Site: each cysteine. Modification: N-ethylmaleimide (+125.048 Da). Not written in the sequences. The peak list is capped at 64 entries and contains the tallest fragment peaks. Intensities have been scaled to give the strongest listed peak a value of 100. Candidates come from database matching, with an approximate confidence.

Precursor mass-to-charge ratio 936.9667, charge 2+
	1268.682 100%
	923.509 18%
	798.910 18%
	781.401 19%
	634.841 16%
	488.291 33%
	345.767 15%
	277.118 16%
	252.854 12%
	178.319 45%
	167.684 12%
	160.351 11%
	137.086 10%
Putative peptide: FEAEGAPTFGGALHPLMK
Estimated confidence: low
Neutral mass: 1871.919 Da
Peak labels: b2+ at 277.12; y4+ at 488.29; y12++ at 634.84; y16++ at 798.91; y9+ at 923.51; y12+ at 1268.68

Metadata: Organisms in this study: Yarrowia lipolytica and Rhodotorula toruloides. The sample: strain: IFO0880; material: cells; method: label-free data-dependent acquisition, Orbitrap Fusion Lumos. The protease used was trypsin. Fragmentation method: HCD.